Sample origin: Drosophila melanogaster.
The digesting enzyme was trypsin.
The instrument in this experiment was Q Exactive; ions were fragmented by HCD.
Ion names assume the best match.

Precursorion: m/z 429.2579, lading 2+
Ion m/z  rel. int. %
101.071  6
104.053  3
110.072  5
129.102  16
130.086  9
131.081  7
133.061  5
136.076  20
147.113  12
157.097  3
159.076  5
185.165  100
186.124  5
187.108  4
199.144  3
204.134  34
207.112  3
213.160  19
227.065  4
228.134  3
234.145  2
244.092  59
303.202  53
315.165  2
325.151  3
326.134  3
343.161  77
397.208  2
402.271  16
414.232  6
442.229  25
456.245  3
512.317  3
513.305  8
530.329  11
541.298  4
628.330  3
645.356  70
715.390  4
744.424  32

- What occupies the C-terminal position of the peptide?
  Lysine, symbol K.

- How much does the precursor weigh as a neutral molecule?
  Neutral mass = 2 × (m/z − 1.00728) = 856.501 Da.

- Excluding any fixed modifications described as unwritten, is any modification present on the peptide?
  No modifications to list.

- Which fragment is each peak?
  y1 (147.113), y2 (204.134), y3 (303.202), y4 (402.271), y5 (530.329), y6 (645.356), y7 (744.424), b2 (213.160), b4 (456.245), y1-H2O (129.102), y1-NH3 (130.086), y2-H2O (186.124), y2-NH3 (187.108), y5-NH3 (513.305), y6-NH3 (628.330), a2 (185.165), int VG (157.097), int VV (199.144), int QV (228.134), int DQ (244.092), int VDQ (343.161), int VDQV (442.229), imm Q (101.071)

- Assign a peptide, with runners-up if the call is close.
  IVDQVVGK, probability 99%

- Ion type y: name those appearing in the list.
  y1, y2, y3, y4, y5, y6 and y7.